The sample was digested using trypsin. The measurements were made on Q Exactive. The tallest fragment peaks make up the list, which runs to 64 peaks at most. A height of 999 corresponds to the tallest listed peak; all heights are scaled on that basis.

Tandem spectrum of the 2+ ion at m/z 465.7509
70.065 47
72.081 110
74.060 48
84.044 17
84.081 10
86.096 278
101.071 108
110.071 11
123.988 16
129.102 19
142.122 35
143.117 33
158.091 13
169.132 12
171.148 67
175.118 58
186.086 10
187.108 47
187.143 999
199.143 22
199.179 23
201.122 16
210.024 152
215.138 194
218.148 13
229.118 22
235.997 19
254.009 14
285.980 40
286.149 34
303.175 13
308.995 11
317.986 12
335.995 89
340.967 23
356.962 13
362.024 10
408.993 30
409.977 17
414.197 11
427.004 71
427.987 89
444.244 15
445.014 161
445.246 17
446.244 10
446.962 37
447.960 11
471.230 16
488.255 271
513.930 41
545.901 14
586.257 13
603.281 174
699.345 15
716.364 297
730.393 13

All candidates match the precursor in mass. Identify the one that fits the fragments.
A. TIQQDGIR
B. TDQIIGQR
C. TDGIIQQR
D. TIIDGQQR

D, sequence TIIDGQQR. Per candidate, the matched b and y ions number 3 for A, 2 for B, 2 for C and 6 for D.

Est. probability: 0.99
Fragment ions: 187.143 -> a_2; 716.364 -> y_6; 86.096 -> imm L/I; 488.255 -> y_4; 215.138 -> b_2; 603.281 -> y_5; 101.071 -> imm Q; 175.118 -> y_1; 74.060 -> a_1; 286.149 -> y_2-NH3; 229.118 -> internal-ID; 84.044 -> imm Q-NH3; 201.122 -> internal-ID-CO; 471.230 -> y_4-NH3; 586.257 -> y_5-NH3; 303.175 -> y_2; 158.091 -> y_1-NH3; 414.197 -> internal-IDGQ; 186.086 -> internal-GQ